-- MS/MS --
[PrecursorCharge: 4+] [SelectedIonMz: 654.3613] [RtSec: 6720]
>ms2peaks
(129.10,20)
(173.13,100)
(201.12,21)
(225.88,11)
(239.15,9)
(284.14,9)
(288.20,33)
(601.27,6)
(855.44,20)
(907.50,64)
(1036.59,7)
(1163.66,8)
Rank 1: TVGEGTHFLIPWLQKPFIFDIR, probability 60%
Peak identities: 173.13 a2 | 201.12 b2 | 284.14 internal PW | 288.20 y2 | 907.50 y7 | 1163.66 y9

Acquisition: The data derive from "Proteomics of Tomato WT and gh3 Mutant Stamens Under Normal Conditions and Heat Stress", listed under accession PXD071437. The sample derives from Solanum lycopersicum. Conditions of this sample: strain: Micro-Tom; material: stamens from 10 mm floral buds. Peptides were produced with trypsin as the protease. Instrument used: Q Exactive.